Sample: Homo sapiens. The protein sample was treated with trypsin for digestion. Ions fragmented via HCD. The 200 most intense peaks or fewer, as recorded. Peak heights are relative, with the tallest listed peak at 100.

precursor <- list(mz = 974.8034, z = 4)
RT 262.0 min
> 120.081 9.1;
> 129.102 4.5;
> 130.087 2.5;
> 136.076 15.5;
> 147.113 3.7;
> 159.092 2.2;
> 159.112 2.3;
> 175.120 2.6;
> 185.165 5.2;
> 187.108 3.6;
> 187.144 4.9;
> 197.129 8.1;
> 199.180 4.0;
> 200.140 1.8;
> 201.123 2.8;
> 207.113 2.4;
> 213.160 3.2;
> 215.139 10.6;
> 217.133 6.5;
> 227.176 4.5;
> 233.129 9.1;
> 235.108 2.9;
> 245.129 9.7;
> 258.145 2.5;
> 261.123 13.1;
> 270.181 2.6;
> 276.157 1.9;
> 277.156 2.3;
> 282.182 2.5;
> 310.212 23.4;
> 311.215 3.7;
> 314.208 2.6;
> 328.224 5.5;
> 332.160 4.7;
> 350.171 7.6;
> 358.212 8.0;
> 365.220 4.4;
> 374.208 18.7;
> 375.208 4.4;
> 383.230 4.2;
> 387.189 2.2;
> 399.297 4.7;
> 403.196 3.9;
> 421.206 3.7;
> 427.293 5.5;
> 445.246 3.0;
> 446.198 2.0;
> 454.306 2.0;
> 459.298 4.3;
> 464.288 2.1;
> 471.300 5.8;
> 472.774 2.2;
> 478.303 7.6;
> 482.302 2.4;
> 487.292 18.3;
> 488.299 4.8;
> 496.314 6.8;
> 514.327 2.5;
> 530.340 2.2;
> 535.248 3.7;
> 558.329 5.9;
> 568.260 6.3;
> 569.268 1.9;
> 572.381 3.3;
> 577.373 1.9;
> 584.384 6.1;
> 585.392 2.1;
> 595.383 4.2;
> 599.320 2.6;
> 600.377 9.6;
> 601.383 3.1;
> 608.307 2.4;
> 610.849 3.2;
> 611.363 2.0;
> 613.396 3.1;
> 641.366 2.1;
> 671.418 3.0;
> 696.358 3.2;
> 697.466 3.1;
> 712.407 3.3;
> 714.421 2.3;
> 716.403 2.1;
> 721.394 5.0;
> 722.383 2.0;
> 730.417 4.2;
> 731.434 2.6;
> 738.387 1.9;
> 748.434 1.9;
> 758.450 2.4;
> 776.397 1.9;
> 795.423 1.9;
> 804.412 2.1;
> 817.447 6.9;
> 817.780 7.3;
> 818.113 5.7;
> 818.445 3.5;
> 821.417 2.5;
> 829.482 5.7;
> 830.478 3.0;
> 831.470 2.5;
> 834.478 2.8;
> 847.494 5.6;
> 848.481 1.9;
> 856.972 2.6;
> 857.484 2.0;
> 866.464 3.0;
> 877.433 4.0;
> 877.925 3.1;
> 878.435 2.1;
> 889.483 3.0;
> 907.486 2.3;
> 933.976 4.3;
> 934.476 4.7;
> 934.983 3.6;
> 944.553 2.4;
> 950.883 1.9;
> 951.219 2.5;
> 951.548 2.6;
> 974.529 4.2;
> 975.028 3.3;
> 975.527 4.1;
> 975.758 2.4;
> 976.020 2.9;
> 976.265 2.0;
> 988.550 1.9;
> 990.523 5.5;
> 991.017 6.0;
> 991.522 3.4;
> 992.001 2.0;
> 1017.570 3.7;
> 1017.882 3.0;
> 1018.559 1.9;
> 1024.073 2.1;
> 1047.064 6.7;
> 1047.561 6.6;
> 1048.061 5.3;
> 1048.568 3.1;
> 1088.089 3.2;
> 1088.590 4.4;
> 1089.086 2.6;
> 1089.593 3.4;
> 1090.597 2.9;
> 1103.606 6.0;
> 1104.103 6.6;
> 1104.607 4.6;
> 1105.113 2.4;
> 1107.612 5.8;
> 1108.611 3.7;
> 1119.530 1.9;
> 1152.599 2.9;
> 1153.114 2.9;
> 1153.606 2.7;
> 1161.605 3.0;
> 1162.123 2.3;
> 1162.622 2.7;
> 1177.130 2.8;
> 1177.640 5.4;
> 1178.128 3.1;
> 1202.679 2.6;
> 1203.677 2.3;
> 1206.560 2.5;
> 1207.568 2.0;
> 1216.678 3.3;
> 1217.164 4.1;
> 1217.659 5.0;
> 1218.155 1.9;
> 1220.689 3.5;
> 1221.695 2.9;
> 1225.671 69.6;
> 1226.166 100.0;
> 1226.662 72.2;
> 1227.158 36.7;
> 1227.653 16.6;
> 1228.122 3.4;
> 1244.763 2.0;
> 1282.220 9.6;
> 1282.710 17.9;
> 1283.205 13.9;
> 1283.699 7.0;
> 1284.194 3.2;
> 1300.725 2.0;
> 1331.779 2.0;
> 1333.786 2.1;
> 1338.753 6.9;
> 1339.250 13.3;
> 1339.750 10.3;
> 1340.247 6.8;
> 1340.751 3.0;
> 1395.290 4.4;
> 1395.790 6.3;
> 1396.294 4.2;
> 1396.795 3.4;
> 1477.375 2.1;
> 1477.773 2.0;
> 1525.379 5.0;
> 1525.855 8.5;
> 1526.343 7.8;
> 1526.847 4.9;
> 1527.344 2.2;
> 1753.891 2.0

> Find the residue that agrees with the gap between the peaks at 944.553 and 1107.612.
The gap equals 163.059 and corresponds to tyrosine (Y), which has a residue mass of 163.063.

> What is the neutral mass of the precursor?
Taking the proton mass 1.00728 off the m/z and then multiplying by 4 gives 3895.184 Da.

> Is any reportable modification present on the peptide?
Modifications to report: none.

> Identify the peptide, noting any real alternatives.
{"LTLVSVYAPYLLIPFILLIFMLRSPYYKYEEK": "99%"}

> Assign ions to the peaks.
147.113 (y1) | 276.157 (y2) | 568.260 (y4) | 696.358 (y5) | 1119.530 (y8) | 1206.560 (y9) | 738.387 (y11++) | 877.433 (y13++) | 933.976 (y14++) | 990.523 (y15++) | 1047.064 (y16++) | 1103.606 (y17++) | 1177.130 (y18++) | 1225.671 (y19++) | 817.447 (y19+++) | 1282.220 (y20++) | 1338.753 (y21++) | 1395.290 (y22++) | 215.139 (b2) | 328.224 (b3) | 427.293 (b4) | 514.327 (b5) | 613.396 (b6) | 847.494 (b8) | 944.553 (b9) | 1107.612 (b10) | 1220.689 (b11) | 1333.786 (b12) | 129.102 (y1-H2O) | 130.087 (y1-NH3) | 258.145 (y2-H2O) | 387.189 (y3-H2O) | 421.206 (y6-H2O++) | 1216.678 (y19-H2O++) | 1217.164 (y19-NH3++) | 197.129 (b2-H2O) | 310.212 (b3-H2O) | 496.314 (b5-H2O) | 595.383 (b6-H2O) | 758.450 (b7-H2O) | 829.482 (b8-H2O) | 1202.679 (b11-H2O) | 187.144 (a2) | 399.297 (a4) | 159.112 (int. VS-CO) | 185.165 (int. LV-CO) | 187.108 (int. VS) | 199.180 (int. LL-CO) | 207.113 (int. YA-CO) | 213.160 (int. LV) | 217.133 (int. PF-CO) | 227.176 (int. LL) | 233.129 (int. PY-CO) | 235.108 (int. YA) | 245.129 (int. PF) | 261.123 (int. PY) | 277.156 (int. YL) | 314.208 (int. TLV) | 332.160 (int. YAP) | 350.171 (int. SVY) | 358.212 (int. IPF) | 374.208 (int. PYL) | 445.246 (int. APYL) | 471.300 (int. LIPF) | 487.292 (int. PYLL) | 584.384 (int. PFILL) | 600.377 (int. PYLLI) | 697.466 (int. PFILLI) | 120.081 (imm. F) | 136.076 (imm. Y) | 311.215 (b3-H2O iso1) | 375.208 (int. PYL iso1) | 488.299 (int. PYLL iso1) | 569.268 (y4 iso1) | 585.392 (int. PFILL iso1) | 601.383 (int. PYLLI iso1) | 817.780 (y19+++ iso1) | 818.113 (y19+++ iso2) | 818.445 (y19+++ iso3) | 934.476 (y14++ iso1) | 934.983 (y14++ iso2) | 991.017 (y15++ iso1) | 991.522 (y15++ iso2) | 1047.561 (y16++ iso1) | 1048.061 (y16++ iso2) | 1048.568 (y16++ iso3) | 1104.103 (y17++ iso1) | 1104.607 (y17++ iso2) | 1105.113 (y17++ iso3) | 1108.611 (b10 iso1) | 1177.640 (y18++ iso1) | 1203.677 (b11-H2O iso1) | 1207.568 (y9 iso1) | 1217.659 (y19-NH3++ iso1) | 1218.155 (y19-NH3++ iso2) | 1221.695 (b11 iso1) | 1226.166 (y19++ iso1) | 1226.662 (y19++ iso2) | 1227.158 (y19++ iso3) | 1339.250 (y21++ iso1) | 1339.750 (y21++ iso2) | 1340.247 (y21++ iso3) | 1395.790 (y22++ iso1) | 1396.294 (y22++ iso2) | 1396.795 (y22++ iso3)

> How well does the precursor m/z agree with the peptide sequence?
Against the calculated m/z of 974.7986, the error is +4.9 ppm.

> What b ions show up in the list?
b2, b3, b4, b5, b6, b8, b9, b10, b11 and b12.

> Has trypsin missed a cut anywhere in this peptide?
The sequence shows 2: after R23 and K28.

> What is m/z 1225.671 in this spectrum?
The signal at m/z 1225.671 corresponds to y19++, namely the last 19 residues (PFILLIFMLRSPYYKYEEK), charge 2+.